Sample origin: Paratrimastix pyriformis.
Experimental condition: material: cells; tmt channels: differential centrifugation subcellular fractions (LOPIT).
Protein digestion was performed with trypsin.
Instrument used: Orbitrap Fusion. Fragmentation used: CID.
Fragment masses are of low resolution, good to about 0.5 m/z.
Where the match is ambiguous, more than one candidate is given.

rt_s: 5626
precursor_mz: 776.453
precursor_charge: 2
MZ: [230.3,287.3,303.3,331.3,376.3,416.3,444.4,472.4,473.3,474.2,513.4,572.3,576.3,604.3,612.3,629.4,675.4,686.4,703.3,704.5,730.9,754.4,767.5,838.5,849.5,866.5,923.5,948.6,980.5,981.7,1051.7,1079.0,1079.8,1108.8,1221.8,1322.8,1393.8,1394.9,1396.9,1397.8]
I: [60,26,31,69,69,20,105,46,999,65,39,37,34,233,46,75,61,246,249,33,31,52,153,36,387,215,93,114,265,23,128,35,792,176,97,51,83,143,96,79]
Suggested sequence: (+229.16)-TLC(+57.02)VYGGVPK(+229.16)
Match probability: 0.99
Molecular formula: C65[13C]8H120N14[15N]2O18S | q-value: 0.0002 | Source protein: RNA helicase (PAPYR_3459, A0ABQ8UQV3) | Organism: Paratrimastix pyriformis
What each peak is: 303.3 (a1); 331.3 (b1); 376.3 (y1); 416.3 (a2); 444.4 (b2); 473.3 (y2); 474.2 (y2 M+1); 572.3 (y3); 576.3 (a3); 604.3 (b3); 612.3 (y4-NH3); 629.4 (y4); 675.4 (a4); 686.4 (y5); 703.3 (b4); 767.5 (prec-H2O 2+); 838.5 (a5); 849.5 (y6); 866.5 (b5); 923.5 (b6); 948.6 (y7); 980.5 (b7); 981.7 (b7 M+1); 1051.7 (a8); 1079.8 (b8); 1108.8 (y8); 1221.8 (y9)